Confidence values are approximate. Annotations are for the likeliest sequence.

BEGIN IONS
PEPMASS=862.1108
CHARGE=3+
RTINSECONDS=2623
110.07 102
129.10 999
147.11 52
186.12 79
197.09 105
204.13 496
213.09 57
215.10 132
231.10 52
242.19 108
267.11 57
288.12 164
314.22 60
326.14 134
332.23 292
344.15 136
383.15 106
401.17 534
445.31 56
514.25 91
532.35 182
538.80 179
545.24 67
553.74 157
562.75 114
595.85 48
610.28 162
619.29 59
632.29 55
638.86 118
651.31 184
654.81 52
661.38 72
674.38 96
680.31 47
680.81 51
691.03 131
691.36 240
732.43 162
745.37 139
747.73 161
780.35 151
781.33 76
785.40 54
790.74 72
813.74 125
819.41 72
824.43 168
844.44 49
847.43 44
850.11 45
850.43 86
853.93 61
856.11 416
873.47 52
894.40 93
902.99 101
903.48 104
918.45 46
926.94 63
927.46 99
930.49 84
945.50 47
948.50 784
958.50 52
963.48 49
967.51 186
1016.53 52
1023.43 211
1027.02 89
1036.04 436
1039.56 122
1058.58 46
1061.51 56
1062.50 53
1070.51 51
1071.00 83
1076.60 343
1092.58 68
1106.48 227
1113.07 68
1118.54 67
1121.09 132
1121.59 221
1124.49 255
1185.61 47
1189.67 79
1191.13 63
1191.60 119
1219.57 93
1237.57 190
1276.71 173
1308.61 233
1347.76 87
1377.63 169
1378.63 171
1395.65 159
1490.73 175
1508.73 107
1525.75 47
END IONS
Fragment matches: 147.11 y1 +K | 204.13 y2 +G | 332.23 y3 +K | 445.31 y4 +L | 532.35 y5 +S | 661.38 y6 +E | 732.43 y7 +A | 948.50 y9 +SE | 1076.60 y10 +K | 538.80 y10(2+) | 1189.67 y11 +L | 1276.71 y12 +S | 638.86 y12(2+) | 1347.76 y13 +A | 674.38 y13(2+) | 902.99 y17(2+) | 967.51 y18(2+) +E | 1036.04 y19(2+) +H | 1092.58 y20(2+) +L | 1121.09 y21(2+) +G | 747.73 y21(3+) | 1185.61 y22(2+) +E | 790.74 y22(3+) | 824.43 y23(3+) +T | 215.10 b2 +(ac)-AT | 344.15 b3 +E | 401.17 b4 +G | 514.25 b5 +L | 651.31 b6 +H | 780.35 b7 +E | 894.40 b8 +N | 1023.43 b9 +E | 1124.49 b10 +T | 562.75 b10(2+) | 1237.57 b11 +L | 619.29 b11(2+) | 1308.61 b12 +A | 654.81 b12(2+) | 1395.65 b13 +S | 1508.73 b14 +L | 926.94 b17(2+) +KSE | 1070.51 b20(2+) +AES | 129.10 y1-18 | 186.12 y2-18 | 314.22 y3-18 | 844.44 y8-17 | 930.49 y9-18 | 1058.58 y10-18 | 958.50 y18-18(2+) | 197.09 b2-18 | 326.14 b3-18 | 383.15 b4-18 | 1106.48 b10-18 | 553.74 b10-18(2+) | 1219.57 b11-18 | 610.28 b11-18(2+) | 1377.63 b13-18 | 1490.73 b14-18 | 1061.51 b20-18(2+) | 1118.54 b21-17(2+) | 856.11 p-18(3+) | 213.09 int(TE-18) | 231.10 int(TE) | 242.19 int(LK) | 267.11 int(HE) | 288.12 int(TEG) | 110.07 immonium H | 1071.00 b20(2+) iso1 | 1121.59 y21(2+) iso1 | 1378.63 b13-18 iso1
Shortlist:
* (ac)-ATEGLHENETLASLKSEAESLKGK | 99%
Calculated monoisotopic mass: 2583.3028 Da
Bonds covered: 22 of 23
Protein match: Guanine nucleotide-binding protein subunit beta-5 (GNB5, O14775)
Species: Homo sapiens
Neutral mass: 2583.311 Da
Residues whose order the peaks leave open: S16-E17

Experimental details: This sample is of Homo sapiens origin. Fragmentation: HCD.